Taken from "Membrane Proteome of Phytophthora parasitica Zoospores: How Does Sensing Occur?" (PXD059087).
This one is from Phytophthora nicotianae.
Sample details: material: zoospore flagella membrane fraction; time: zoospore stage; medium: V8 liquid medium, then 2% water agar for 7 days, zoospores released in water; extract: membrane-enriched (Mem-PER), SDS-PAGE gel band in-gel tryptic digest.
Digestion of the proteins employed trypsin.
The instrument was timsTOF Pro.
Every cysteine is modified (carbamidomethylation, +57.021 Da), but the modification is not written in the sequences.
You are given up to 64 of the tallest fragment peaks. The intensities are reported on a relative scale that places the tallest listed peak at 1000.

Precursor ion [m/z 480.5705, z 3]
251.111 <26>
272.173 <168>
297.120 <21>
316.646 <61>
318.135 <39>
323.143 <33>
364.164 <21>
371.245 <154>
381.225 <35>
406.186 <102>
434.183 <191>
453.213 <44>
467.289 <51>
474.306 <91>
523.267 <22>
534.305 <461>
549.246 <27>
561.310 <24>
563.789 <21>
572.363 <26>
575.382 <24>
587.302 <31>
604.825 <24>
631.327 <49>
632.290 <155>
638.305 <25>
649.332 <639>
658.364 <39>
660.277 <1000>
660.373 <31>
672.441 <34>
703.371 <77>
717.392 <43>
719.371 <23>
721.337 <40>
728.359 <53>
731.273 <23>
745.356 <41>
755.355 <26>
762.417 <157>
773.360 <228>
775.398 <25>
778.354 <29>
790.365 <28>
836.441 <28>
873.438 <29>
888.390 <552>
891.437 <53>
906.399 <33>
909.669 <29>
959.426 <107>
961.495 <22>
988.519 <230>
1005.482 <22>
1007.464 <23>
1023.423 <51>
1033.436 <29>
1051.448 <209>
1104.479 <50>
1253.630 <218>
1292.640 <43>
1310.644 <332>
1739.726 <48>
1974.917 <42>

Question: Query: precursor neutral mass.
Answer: Evaluating 3 × (m/z − 1.00728) gives 1438.690 Da.

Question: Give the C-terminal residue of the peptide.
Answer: R (arginine).

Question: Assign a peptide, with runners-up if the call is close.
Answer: EGGAHPELDYVPR
Estimated probability: 0.99

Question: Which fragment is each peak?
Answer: 272.173 -> y2, 297.120 -> b4-H2O, 364.164 -> int HPE, 371.245 -> y3, 434.183 -> b5-H2O, 534.305 -> y4, 549.246 -> b6, 631.327 -> y5-H2O, 649.332 -> y5, 660.277 -> b7-H2O, 762.417 -> y6, 773.360 -> b8-H2O, 888.390 -> b9-H2O, 906.399 -> b9, 988.519 -> y8, 1051.448 -> b10-H2O, 1253.630 -> y11, 1292.640 -> y12-H2O, 1310.644 -> y12

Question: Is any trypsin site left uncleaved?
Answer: No missed sites.

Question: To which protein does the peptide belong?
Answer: Uncharacterized protein (L914_18886, W2I1X8), residues 52 to 64.

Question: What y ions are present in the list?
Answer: y2, y3, y4, y5, y6, y8, y11 and y12.

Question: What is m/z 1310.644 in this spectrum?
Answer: Identity of m/z 1310.644: y12 - the last 12 residues (GGAHPELDYVPR), charge 1+.